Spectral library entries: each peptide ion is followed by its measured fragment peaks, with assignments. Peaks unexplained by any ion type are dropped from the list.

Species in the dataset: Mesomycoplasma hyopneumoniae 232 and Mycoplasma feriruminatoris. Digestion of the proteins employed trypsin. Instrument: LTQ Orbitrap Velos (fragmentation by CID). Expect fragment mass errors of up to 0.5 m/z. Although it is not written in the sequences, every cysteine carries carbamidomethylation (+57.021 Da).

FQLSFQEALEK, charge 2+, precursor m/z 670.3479
picco 259.0: 0.127 <b2-NH3 or y2-NH3>
picco 276.1: 0.480 <y2 or b2>
picco 389.1: 0.213 <y3 or b3>
picco 458.2: 0.048 <b4-H2O>
picco 460.3: 0.099 <y4>
picco 461.2: 0.029 <y4 isotope>
picco 476.3: 0.043 <b4>
picco 571.3: 0.029 <y5-H2O>
picco 588.0: 0.148 <y10-H2O²⁺>
picco 596.9: 0.050 <y10²⁺>
picco 606.2: 0.051 <b5-NH3>
picco 717.4: 0.203 <y6>
picco 718.2: 0.049 <y6 isotope>
picco 751.5: 0.030 <b6>
picco 864.5: 0.265 <y7>
picco 865.5: 0.087 <y7 isotope>
picco 951.5: 0.850 <y8>
picco 952.5: 0.333 <y8 isotope>
picco 1064.5: 1.000 <y9>
picco 1065.5: 0.495 <y9 isotope>
picco 1193.6: 0.056 <b10>
Confidence: 0.99

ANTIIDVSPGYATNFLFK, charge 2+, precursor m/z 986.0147
picco 382.2: 0.045 <b4-H2O>
picco 400.2: 0.026 <b4>
picco 495.3: 0.038 <b5-H2O>
picco 513.3: 0.031 <b5>
picco 628.4: 0.033 <b6>
picco 668.5: 0.036 <y5>
picco 699.4: 0.027 <a7>
picco 709.3: 0.158 <b7-H2O>
picco 710.5: 0.181 <b7-NH3>
picco 711.3: 0.077 <b7-NH3 isotope>
picco 727.5: 0.084 <b7>
picco 728.4: 0.044 <b7 isotope>
picco 751.4: 0.025 <y6-H2O>
picco 769.4: 0.081 <y6>
picco 770.5: 0.036 <y6 isotope>
picco 796.4: 0.105 <b8-H2O>
picco 797.4: 0.174 <b8-NH3>
picco 798.5: 0.067 <b8-NH3 isotope>
picco 814.4: 0.101 <b8>
picco 815.5: 0.040 <b8 isotope>
picco 840.5: 0.140 <y7>
picco 841.5: 0.062 <y7 isotope>
picco 1003.4: 0.030 <y8>
picco 1060.5: 0.077 <y9>
picco 1061.5: 0.047 <y9 isotope>
picco 1131.6: 0.044 <b11>
picco 1132.7: 0.027 <b11 isotope>
picco 1157.6: 1.000 <y10>
picco 1158.6: 0.640 <y10 isotope>
picco 1202.6: 0.028 <b12>
picco 1244.7: 0.933 <y11>
picco 1245.7: 0.632 <y11 isotope>
picco 1343.8: 0.122 <y12>
picco 1344.8: 0.063 <y12 isotope>
picco 1458.8: 0.235 <y13>
picco 1459.8: 0.195 <y13 isotope>
picco 1571.8: 0.127 <y14>
picco 1572.8: 0.095 <y14 isotope>
Confidence: 0.99